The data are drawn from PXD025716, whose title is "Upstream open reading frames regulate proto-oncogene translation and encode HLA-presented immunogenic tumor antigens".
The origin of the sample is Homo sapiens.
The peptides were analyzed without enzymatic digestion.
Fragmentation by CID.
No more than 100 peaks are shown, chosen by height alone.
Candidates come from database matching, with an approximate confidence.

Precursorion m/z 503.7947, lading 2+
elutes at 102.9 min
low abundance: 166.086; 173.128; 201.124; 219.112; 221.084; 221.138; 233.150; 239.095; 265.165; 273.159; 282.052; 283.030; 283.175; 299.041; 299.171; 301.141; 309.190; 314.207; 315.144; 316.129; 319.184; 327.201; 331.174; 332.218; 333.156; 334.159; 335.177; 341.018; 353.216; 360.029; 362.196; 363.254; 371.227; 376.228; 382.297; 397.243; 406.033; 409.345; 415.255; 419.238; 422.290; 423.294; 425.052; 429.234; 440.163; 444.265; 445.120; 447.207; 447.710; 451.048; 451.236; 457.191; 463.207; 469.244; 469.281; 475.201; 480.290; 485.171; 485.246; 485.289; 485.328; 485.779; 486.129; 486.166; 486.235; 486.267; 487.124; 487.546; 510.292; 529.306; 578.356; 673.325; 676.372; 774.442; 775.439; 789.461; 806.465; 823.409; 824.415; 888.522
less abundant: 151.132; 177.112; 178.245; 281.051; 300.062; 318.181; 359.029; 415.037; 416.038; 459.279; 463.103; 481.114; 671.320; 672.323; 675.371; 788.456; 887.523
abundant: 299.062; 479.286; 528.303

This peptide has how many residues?
Length: 9 residues.

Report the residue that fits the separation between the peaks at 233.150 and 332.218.
Gap of 99.068 observed, consistent with residue mass 99.068 for valine (V).

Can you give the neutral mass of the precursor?
1005.575 Da = 2 × (m/z − 1.00728).

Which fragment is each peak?
233.150: y2
332.218: y3
479.286: y4
578.356: y5
806.465: y7
201.124: b2
314.207: b3
429.234: b4
528.303: b5
675.371: b6
774.442: b7
887.523: b8
788.456: y7-H2O
510.292: b5-H2O
173.128: a2
480.290: y4+i
529.306: b5+i
676.372: b6+i
775.439: b7+i
789.461: y7-H2O+i
888.522: b8+i

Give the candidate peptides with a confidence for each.
1. SLLDVFVLT [0.99]

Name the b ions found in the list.
b2, b3, b4, b5, b6, b7 and b8.

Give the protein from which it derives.
SUN domain-containing protein 2 (SUN2, Q9UH99), residues 196 to 204.

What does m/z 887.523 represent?
That's b8 at m/z 887.523, in other words the first 8 residues (SLLDVFVL), charge 1+.

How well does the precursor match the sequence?
The expected m/z is 503.7946, making the error +0.2 ppm.